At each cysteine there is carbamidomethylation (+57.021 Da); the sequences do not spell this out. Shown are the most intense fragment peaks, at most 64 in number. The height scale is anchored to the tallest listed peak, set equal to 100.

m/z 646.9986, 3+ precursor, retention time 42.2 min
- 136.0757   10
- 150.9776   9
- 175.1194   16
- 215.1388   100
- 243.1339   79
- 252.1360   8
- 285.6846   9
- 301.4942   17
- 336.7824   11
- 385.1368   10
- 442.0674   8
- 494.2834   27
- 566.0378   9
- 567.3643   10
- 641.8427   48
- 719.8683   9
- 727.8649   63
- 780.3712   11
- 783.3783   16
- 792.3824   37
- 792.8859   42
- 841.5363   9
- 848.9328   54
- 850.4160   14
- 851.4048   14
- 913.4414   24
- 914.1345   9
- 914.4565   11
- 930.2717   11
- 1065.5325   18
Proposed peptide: IEIEGDTVTLASTDRYR [strong]
PTMs: none
Elemental formula: C82H135N23O31
Mass error: +2.3 ppm
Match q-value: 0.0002
From protein: Beta sliding clamp (dnaN, A0ABY6IBE1)
Measured neutral mass: 1937.974 Da
Matched peaks:
- 175.1194: y1
- 494.2834: y3
- 641.8427: y11^2
- 727.8649: y13^2
- 792.3824: y14^2
- 848.9328: y15^2
- 913.4414: y16^2
- 243.1339: b2
- 780.3712: y6-NH3
- 850.4160: y7-H2O
- 851.4048: y7-NH3
- 1065.5325: y9-NH3
- 783.3783: y14-H2O^2
- 792.8859: b15-NH3^2
- 215.1388: a2
- 136.0757: imm(Y)

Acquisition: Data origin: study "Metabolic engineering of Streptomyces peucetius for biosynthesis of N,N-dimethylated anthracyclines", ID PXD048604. Sample organism: Streptomyces peucetius subsp. caesius. Biomass lysed in SDS buffer, chloroform-methanol precipitation, RapiGest, DTT/iodoacetamide, trypsin digestion, StageTip C18 desalting; nanoLC (HSS T3 C18) on Q Exactive HF, positive DDA, MaxQuant LFQ. Enzyme: trypsin. Run on Q Exactive HF, fragmented with HCD.